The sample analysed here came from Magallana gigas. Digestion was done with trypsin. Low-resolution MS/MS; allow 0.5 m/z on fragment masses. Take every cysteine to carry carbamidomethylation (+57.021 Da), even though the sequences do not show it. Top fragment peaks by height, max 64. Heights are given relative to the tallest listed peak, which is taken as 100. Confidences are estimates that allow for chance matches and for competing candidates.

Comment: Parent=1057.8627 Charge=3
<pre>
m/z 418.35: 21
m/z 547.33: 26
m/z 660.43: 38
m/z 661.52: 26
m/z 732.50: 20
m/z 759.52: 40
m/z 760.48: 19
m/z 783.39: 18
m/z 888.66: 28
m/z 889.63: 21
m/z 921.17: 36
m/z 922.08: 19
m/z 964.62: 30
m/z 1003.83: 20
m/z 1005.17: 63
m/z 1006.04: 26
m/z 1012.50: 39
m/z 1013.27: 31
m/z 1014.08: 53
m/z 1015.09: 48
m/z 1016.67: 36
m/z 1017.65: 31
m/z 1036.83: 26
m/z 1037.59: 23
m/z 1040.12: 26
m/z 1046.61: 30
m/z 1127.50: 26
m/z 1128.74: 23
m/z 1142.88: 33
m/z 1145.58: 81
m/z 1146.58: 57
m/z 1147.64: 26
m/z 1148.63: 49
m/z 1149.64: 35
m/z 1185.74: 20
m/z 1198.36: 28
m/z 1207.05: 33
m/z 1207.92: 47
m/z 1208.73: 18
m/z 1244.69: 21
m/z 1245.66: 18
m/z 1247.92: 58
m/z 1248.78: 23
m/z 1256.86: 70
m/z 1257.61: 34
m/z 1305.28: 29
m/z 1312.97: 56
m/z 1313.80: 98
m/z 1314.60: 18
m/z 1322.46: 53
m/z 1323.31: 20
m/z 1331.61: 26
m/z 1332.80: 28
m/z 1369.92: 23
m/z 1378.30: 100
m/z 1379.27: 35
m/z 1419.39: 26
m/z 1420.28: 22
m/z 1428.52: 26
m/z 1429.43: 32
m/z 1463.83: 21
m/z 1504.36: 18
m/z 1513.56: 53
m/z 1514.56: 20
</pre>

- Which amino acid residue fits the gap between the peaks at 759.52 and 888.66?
  gap=129.14; residue=glutamate (E); residue mass=129.04

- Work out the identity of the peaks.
  418.35 = y4, 547.33 = y5 +E, 660.43 = y6 +L, 759.52 = y7 +V, 888.66 = y8 +E, 1016.67 = y9 +Q, 1145.58 = y10 +E, 1244.69 = y11 +V, 1331.61 = y12 +S, 1012.50 = y18++, 1378.30 = y25++, 1148.63 = b11, 1463.83 = b14 +PAF, 732.50 = b14++, 783.39 = b15++ +T, 921.17 = b17++ +EM[Oxidation], 964.62 = b18++ +S, 1014.08 = b19++ +V, 1142.88 = b21++ +EQ, 1207.05 = b22++ +E, 1256.86 = b23++ +V, 1428.52 = b26++ +LET, 1513.56 = b28++ +GI, 1005.17 = b19-H2O++, 1504.36 = b28-H2O++, 1419.39 = b26-H2O++ or y26-NH3++, 760.48 = y7 13C, 1146.58 = y10 13C, 1149.64 = b11 13C

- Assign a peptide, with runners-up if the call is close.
  TDTVLPIHAEAPAFTEM[Oxidation]SVEQEVLETGIK
Posterior probability: 99%

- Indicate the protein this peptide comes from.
  ATP synthase subunit beta (A0A8W8M9U1), residues 158 to 186; it is shared, with other genes numbering 3.

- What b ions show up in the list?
  b11, b14, b15, b17, b18, b19, b21, b22, b23, b26 and b28.

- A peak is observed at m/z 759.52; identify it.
  The ion at m/z 759.52 is y7, corresponding to the last 7 residues (VLETGIK), charge 1+.